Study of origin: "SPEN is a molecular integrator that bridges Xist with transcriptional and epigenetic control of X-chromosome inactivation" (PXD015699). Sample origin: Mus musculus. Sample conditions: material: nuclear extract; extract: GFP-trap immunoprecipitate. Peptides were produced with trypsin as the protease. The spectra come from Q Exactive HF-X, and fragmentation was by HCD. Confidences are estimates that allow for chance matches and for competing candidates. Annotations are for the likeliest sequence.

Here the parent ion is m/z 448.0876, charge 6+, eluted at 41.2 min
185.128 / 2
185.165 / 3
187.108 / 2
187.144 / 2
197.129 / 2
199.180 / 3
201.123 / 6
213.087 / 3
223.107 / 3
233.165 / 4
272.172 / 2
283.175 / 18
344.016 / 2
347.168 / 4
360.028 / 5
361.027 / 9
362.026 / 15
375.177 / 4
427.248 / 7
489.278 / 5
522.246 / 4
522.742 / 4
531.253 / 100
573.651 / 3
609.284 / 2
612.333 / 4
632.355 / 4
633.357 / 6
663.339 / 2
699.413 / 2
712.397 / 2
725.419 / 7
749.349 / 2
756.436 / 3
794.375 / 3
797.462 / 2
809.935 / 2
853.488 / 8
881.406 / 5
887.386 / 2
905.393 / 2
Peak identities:
489.278: y4+
756.436: y7+
699.413: y6+
809.935: y14++
Peptide matches: {"AQKLPDLSLVENKEHKPGPIGKER": "weak"}
Precursor neutral mass: 2682.482 Da